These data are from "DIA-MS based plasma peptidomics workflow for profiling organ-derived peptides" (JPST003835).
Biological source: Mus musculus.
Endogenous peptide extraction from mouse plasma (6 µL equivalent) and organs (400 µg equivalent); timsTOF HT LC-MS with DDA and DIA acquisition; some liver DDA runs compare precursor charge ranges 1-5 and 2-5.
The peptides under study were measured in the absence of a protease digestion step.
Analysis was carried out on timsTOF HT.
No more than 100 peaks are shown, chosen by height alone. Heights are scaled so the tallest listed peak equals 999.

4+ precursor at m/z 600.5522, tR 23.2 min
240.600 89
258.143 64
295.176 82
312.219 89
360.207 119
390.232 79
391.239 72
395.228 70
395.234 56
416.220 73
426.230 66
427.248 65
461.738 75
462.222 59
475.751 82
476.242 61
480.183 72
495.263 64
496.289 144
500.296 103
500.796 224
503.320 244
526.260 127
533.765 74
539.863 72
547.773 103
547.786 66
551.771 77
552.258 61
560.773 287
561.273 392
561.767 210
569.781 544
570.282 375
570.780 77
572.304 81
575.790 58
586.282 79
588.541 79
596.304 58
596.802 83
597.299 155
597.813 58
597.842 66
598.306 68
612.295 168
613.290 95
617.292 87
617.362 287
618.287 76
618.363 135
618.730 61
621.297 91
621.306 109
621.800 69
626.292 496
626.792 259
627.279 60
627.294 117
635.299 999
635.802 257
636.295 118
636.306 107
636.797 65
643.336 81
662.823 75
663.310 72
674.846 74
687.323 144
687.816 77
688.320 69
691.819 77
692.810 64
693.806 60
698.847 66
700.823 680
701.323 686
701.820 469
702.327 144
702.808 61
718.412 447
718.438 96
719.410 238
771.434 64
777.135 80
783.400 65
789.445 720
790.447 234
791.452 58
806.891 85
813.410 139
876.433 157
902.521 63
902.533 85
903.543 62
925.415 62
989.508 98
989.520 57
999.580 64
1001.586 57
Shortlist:
1) KENVDNLHTSMMPLATNLKDK [0.90]
Modifications: none
Theoretical neutral mass: 2398.1985 Da
Precursor error: -7.8 ppm
Explained intensity: 64%
Protein match: Apolipoprotein A-IV (Apoa4, P06728)
Position in protein: 169-189
Organism: Mus musculus
What each peak is:
635.30	b11++
789.45	y7
701.32	b12++ M+1
700.82	b12++
569.78	b10++
626.29	b11-H2O++
701.82	b12++ M+2
718.41	y6
561.27	b15+++
570.28	b10++ M+1
560.77	b10-H2O++
617.36	y5
626.79	b11-H2O++ M+1
635.80	b11++ M+1
503.32	y4
719.41	y6 M+1
790.45	y7 M+1
702.33	b12++ M+3
813.41	b7
618.36	y5 M+1
526.26	b9++
627.29	b11-H2O++ M+2
636.31	b11++ M+2
500.30	y9++
902.53	y8
390.23	y3
586.28	b5
570.78	b10++ M+2
691.82	b12-H2O++
674.85	y12++
395.23	y7++
258.14	b2
771.43	y7-H2O
999.58	y9
903.54	y8 M+1
596.30	parent-NH3++++
791.45	y7 M+2